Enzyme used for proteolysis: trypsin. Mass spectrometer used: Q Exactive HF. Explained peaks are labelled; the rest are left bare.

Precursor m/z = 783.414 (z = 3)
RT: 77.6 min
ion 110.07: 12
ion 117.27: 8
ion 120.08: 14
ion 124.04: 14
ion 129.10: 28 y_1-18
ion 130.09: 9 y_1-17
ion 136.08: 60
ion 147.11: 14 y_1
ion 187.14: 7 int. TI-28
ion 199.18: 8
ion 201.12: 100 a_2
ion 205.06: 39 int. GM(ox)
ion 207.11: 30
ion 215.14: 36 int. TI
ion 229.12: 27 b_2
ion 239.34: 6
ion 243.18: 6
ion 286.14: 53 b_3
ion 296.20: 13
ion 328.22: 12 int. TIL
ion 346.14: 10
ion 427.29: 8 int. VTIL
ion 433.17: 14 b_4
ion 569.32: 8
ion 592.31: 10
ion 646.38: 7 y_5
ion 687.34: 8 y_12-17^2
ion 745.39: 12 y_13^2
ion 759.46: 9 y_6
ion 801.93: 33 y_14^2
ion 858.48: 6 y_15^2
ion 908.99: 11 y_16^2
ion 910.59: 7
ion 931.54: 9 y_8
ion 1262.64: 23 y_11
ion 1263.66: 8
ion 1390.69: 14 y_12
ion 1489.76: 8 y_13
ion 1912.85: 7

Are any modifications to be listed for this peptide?
Yes. To report: oxidation on M4.

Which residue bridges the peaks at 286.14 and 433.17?
Delta = 147.03; match: methionine (M) with oxidation (residue mass 147.04).

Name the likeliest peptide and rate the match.
1. DLGM(ox)VTILVQDTDTALKELEK, 99%

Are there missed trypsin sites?
1: after K17.

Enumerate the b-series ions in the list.
b2, b3 and b4.

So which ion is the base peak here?
The peak at m/z 201.12 is the ion a_2, which here means the first 2 residues (DL), charge 1+, minus CO.